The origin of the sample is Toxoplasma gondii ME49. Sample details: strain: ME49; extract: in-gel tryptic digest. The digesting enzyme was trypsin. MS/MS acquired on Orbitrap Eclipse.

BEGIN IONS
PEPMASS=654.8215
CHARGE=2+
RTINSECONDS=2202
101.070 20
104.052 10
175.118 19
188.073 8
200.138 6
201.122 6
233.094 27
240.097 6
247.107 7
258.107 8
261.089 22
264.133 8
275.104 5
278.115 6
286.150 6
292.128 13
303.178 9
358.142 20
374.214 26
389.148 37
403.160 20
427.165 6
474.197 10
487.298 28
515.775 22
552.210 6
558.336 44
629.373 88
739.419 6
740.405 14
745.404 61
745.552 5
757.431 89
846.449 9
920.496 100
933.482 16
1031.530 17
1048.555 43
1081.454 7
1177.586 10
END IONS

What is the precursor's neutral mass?
1307.628 Da, i.e. (m/z − 1.00728) × 2.

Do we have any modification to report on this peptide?
No, there is none to report.

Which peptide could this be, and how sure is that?
#1 MEQYQAALAQR (confidence 0.99)

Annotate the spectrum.
920.50: y8, 757.43: y7, 629.37: y6, 558.34: y5, 1048.56: y9, 389.15: b3, 487.30: y4, 233.09: a2, 374.21: y3, 261.09: b2, 101.07: imm Q, 175.12: y1, 1031.53: y9-NH3, 740.41: y7-NH3, 292.13: int QY, 1177.59: y10, 104.05: imm M, 303.18: y2, 258.11: int EQ, 264.13: int QY-CO, 286.15: y2-NH3, 240.10: int EQ-H2O, 552.21: b4

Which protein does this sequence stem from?
DEAD/DEAH box helicase domain-containing protein (TGME49_294350, A0A125YTI6), residues 1800 to 1810.

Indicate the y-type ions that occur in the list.
y1, y2, y3, y4, y5, y6, y7, y8, y9 and y10.